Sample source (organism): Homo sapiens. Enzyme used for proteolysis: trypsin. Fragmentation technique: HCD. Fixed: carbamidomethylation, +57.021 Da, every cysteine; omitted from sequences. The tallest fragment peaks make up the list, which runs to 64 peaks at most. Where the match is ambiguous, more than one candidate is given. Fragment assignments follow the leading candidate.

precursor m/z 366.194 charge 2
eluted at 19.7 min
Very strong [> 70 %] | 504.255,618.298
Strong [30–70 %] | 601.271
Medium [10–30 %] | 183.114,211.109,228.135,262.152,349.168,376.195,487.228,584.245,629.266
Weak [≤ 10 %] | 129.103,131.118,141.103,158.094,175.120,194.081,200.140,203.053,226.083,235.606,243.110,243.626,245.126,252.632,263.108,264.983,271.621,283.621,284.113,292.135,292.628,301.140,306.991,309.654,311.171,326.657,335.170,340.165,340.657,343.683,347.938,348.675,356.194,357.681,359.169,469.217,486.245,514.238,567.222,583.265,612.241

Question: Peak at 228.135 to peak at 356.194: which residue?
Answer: With a residue mass of 128.059, glutamine (Q) matches the gap of 128.059.

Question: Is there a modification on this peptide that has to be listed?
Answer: Nope.

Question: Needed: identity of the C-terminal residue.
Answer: That is arginine (R).

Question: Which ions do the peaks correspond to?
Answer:
ion	m/z
y1	175.12
y2	262.15
y3	376.20
y4	504.26
y4^2	252.63
y5	618.30
y5^2	309.65
b2	228.14
b3	356.19
y1-NH3	158.09
y2-NH3	245.13
y3-NH3	359.17
y4-H2O	486.25
y4-NH3	487.23
y4-H2O^2	243.63
y5-NH3	601.27
y5-NH3^2	301.14
b2-NH3	211.11
a2	200.14
precursor-NH3^2	357.68
int NQ	243.11

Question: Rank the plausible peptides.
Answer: LNQNSR (prob. 99%)

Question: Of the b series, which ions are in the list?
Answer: b2 and b3.

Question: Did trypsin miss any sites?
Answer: No missed sites.

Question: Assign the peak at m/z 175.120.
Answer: The peak at m/z 175.120 is the ion y1, which here means the last residue (R), charge 1+.